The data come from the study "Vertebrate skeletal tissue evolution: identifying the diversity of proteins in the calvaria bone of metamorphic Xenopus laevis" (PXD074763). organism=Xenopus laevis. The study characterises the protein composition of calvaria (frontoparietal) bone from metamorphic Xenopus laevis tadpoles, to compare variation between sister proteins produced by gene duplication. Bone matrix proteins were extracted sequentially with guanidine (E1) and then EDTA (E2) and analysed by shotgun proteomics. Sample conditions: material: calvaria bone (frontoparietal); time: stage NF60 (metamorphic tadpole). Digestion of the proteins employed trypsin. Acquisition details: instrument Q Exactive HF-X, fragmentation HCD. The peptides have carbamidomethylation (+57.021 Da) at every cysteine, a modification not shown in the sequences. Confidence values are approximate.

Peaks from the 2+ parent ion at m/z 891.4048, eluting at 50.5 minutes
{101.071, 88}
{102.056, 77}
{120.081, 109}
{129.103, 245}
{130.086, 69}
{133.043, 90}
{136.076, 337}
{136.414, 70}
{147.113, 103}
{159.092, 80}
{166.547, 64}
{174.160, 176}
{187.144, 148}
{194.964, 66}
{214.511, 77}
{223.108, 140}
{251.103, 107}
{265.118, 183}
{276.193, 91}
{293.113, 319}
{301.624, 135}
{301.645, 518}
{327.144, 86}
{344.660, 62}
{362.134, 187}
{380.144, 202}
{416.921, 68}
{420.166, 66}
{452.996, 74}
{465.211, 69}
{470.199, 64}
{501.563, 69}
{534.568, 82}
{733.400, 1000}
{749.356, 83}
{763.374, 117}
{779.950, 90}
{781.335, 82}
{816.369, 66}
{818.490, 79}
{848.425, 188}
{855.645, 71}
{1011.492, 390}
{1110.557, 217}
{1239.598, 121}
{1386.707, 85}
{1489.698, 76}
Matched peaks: 733.40: y6; 848.43: y7; 1011.49: y8; 1110.56: y9; 1239.60: y10; 1489.70: y12; 293.11: b2; 380.14: b3; 362.13: b3-H2O; 265.12: a2; 223.11: int(SY-CO); 251.10: int(SY); 102.06: imm E; 120.08: imm F; 136.08: imm Y
Top hit: YESYEVYDPFLNSR
Est. probability: 0.99
Alternatives: n/a
Modified residues: none
Elemental formula: C82H112N18O27
Theoretical neutral mass: 1780.7944 Da
Mass error: +0.3 ppm
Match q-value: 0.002
Protein match: Matrix Gla protein (mgp.S, A0A974D2Q9)
Position in protein: 26-39
Species: Xenopus laevis
Neutral mass: 1780.795 Da
Termini: one end was not made by the enzyme
Stretches of unproven order: Y1-E2, P9-R14